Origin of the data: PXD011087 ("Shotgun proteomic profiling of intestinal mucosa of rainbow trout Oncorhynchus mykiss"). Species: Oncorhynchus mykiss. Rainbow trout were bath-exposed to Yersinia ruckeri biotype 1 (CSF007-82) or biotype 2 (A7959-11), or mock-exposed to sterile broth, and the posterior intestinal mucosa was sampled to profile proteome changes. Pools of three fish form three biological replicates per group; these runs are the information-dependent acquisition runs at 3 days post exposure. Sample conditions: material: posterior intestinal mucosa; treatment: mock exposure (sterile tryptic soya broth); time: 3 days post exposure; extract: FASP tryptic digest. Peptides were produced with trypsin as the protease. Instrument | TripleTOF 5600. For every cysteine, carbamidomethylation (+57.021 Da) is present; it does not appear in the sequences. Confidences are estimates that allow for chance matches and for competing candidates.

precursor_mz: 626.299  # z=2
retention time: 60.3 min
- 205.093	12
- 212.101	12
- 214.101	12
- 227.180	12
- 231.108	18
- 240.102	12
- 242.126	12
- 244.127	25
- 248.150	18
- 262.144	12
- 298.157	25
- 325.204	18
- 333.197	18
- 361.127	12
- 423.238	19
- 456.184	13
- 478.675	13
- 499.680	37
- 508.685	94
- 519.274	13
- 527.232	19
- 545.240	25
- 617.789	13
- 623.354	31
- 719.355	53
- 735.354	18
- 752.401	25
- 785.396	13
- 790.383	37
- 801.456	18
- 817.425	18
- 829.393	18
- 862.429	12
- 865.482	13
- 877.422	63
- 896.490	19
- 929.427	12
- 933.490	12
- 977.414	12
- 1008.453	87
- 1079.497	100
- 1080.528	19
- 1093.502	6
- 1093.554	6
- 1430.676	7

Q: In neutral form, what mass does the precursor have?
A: The calculation (m/z − 1.00728) × 2 returns 1250.583 Da.

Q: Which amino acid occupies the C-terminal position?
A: K (lysine).

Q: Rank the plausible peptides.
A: TAAMSAAEWWK [0.99]

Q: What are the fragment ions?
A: b3 244.127 | y2 333.197 | y3 519.274 | parent-NH3++ 617.789 | y5 719.355 | y6 790.383 | y7 877.422 | y8 1008.453 | y9 1079.497

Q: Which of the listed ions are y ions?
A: y2, y3, y5, y6, y7, y8 and y9.